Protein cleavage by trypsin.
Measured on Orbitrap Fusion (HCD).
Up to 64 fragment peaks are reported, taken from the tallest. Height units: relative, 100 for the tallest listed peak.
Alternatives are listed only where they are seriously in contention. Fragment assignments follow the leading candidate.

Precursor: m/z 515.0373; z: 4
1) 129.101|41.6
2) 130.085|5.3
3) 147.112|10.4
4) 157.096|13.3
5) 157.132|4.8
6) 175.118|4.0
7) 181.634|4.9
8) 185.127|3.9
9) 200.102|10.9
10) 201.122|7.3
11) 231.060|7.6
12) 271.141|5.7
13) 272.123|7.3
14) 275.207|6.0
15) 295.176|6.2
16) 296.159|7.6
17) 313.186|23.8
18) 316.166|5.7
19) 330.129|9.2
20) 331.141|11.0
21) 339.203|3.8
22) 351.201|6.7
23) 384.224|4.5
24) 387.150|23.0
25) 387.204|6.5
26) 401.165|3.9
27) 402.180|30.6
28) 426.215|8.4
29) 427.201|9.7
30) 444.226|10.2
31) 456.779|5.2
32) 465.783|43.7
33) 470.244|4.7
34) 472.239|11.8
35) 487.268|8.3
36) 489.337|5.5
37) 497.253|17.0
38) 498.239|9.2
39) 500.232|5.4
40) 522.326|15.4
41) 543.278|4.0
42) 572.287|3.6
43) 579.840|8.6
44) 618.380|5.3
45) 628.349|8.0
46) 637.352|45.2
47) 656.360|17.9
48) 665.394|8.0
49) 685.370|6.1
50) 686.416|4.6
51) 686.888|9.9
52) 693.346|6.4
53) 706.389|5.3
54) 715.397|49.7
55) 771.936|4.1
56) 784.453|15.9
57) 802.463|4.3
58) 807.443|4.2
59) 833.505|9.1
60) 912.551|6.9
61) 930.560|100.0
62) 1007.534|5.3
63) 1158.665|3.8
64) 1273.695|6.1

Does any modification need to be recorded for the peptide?
No.

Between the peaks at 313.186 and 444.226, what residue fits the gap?
The gap amounts to 131.040; the matching residue is methionine (M) at residue mass 131.040.

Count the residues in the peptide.
19 residues in total.

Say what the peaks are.
147.112 -> y1 +K; 275.207 -> y2 +K; 489.337 -> y4 +TL; 618.380 -> y5 +E; 833.505 -> y7 +SK; 930.560 -> y8 +P; 465.783 -> y8^2; 522.326 -> y9^2 +I; 1158.665 -> y10 +D; 579.840 -> y10^2; 1273.695 -> y11 +D; 637.352 -> y11^2; 686.888 -> y12^2 +V; 715.397 -> y13^2 +G; 771.936 -> y14^2 +I; 200.102 -> b2 +QA; 313.186 -> b3 +I; 444.226 -> b4 +M; 628.349 -> b6 +AI; 685.370 -> b7 +G; 129.101 -> y1-18; 130.085 -> y1-17; 912.551 -> y8-18; 456.779 -> y8-18^2; 706.389 -> y13-18^2; 295.176 -> b3-18; 296.159 -> b3-17; 426.215 -> b4-18; 427.201 -> b4-17; 497.253 -> b5-18; 498.239 -> b5-17; 157.096 -> int. GV; 157.132 -> int. AI-28; 185.127 -> int. AI; 231.060 -> int. DD; 272.123 -> int. GVD; 316.166 -> int. AIM; 330.129 -> int. VDD; 387.150 -> int. GVDD; 387.204 -> int. AIMA; 543.278 -> int. PSKET; 656.360 -> int. PSKETL

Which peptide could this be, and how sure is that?
QAIMAIGVDDIPSKETLKK, very high, 99%

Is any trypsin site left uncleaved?
The chain stayed uncut after K14 and K18, which makes 2.

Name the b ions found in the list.
b2, b3, b4, b6 and b7.

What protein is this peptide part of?
D-3-phosphoglycerate dehydrogenase 1, chloroplastic (PGDH1, O49485), residues 570 to 588; number of other genes with the same peptide: 1.